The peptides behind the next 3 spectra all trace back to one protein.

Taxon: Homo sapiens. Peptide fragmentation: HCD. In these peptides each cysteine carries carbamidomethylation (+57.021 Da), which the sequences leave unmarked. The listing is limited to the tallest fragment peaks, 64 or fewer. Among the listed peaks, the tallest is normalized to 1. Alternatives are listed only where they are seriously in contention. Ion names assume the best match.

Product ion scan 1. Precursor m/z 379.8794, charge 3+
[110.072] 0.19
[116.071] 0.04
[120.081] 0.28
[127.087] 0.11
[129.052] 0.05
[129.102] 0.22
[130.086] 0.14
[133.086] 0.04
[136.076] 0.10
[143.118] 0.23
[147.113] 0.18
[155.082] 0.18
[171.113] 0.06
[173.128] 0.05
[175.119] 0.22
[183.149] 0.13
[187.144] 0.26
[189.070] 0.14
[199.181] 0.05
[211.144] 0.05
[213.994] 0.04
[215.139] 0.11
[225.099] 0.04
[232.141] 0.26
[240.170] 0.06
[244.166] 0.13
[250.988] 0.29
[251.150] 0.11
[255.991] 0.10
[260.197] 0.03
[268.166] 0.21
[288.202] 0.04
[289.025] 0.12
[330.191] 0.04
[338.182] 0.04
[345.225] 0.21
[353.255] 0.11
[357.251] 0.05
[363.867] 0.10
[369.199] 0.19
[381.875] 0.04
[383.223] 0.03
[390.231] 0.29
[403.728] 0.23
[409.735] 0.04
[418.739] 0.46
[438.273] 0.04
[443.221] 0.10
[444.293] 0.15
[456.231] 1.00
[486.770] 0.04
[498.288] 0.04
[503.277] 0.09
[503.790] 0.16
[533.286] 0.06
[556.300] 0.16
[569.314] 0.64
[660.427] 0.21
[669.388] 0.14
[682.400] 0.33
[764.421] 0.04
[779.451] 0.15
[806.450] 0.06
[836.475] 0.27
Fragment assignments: 175.119 y1 +R; 232.141 y2 +G; 369.199 y3 +H; 779.451 y7; 390.231 y7(2+); 836.475 y8 +G; 418.739 y8(2+); 503.790 y10(2+) +GI; 189.070 b2 +MG; 456.231 b5 +IGP; 569.314 b6 +L; 682.400 b7 +I; 409.735 y8-18(2+); 127.087 int. GP-28; 143.118 int. GI-28; 155.082 int. GP; 171.113 int. GI; 183.149 int. PL-28; 211.144 int. PL; 225.099 int. SH; 268.166 int. IGP; 338.182 int. ISH; 110.072 immonium H
Proposed peptide: MGIGPLISHGR, almost certain

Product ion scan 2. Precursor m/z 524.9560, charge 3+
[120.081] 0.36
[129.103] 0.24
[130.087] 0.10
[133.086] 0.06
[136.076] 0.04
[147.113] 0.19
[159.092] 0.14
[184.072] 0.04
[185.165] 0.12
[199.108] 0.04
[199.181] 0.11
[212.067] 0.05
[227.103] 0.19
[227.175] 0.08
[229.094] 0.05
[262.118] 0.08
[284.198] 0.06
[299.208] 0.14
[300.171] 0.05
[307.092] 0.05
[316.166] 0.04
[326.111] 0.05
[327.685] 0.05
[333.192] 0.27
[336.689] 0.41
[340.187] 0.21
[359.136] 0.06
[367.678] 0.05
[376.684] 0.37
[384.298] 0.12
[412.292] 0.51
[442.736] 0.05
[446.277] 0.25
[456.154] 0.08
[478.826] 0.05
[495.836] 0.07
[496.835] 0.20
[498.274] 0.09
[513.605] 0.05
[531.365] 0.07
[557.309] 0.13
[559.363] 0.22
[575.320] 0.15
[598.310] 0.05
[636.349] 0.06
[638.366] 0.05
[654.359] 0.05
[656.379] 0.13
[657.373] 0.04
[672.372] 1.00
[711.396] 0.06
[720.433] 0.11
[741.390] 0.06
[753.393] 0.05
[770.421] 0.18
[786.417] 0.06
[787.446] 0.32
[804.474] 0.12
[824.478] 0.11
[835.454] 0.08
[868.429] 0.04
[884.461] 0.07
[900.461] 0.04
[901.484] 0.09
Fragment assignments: 147.113 y1 +K; 333.192 y2 +W; 446.277 y3 +L; 575.320 y4 +E; 672.372 y5 +P; 336.689 y5(2+); 786.417 y6 +N; 900.461 y7 +N; 299.208 b3 +KGI; 412.292 b4 +I; 559.363 b5 +F; 787.446 b7 +NN; 901.484 b8 +N; 129.103 y1-18; 130.087 y1-17; 316.166 y2-17; 557.309 y4-18; 654.359 y5-18; 327.685 y5-18(2+); 656.379 b6-17; 770.421 b7-17; 884.461 b8-17; 442.736 b8-17(2+); 384.298 a4; 531.365 a5; 199.108 int. PE-28; 199.181 int. II-28; 227.103 int. PE; 227.175 int. II; 229.094 int. NN; 262.118 int. FN; 284.198 int. GII; 300.171 int. LW; 340.187 int. PEL; 120.081 immonium F; 159.092 immonium W
Proposed peptide: KGIIFNNNPELWK, almost certain

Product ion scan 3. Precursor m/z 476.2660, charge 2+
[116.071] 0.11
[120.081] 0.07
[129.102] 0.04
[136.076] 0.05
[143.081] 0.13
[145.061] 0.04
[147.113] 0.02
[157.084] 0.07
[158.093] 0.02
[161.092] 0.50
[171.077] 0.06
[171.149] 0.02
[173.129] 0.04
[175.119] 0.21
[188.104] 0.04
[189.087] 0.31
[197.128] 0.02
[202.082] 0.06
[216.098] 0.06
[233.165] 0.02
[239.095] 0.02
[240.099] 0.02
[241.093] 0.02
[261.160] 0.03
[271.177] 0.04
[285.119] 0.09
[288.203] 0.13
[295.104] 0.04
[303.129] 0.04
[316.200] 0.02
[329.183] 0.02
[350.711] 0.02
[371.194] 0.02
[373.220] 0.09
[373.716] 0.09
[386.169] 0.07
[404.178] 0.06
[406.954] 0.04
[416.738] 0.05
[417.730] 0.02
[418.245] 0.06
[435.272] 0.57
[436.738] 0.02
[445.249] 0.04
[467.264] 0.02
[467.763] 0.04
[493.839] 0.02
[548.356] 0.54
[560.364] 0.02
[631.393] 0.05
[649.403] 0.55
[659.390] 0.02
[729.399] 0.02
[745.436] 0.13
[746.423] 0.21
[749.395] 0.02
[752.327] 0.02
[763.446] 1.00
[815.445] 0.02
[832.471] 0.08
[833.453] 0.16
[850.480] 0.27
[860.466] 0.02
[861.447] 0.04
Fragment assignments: 175.119 y1 +R; 288.203 y2 +L; 435.272 y3 +F; 548.356 y4 +L; 649.403 y5 +T; 763.446 y6 +N; 850.480 y7 +S; 189.087 b2 +TS; 303.129 b3 +N; 404.178 b4 +T; 158.093 y1-17; 271.177 y2-17; 418.245 y3-17; 631.393 y5-18; 316.200 y5-18(2+); 745.436 y6-18; 746.423 y6-17; 373.220 y6-18(2+); 373.716 y6-17(2+); 832.471 y7-18; 833.453 y7-17; 416.738 y7-18(2+); 171.077 b2-18; 285.119 b3-18; 386.169 b4-18; 161.092 a2; 467.264 parent-18(2+); 188.104 int. NT-28; 202.082 int. SN; 216.098 int. NT; 233.165 int. LF-28; 261.160 int. LF; 329.183 int. NTL; 120.081 immonium F
Proposed peptide: TSNTLFLR, almost certain

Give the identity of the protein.
Aromatase (CYP19A1, P11511).

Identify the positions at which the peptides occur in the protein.
MGIGPLISHGR (54-64), KGIIFNNNPELWK (130-142), TSNTLFLR (198-205).

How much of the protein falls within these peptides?
32 of the 503 residues, or 6%.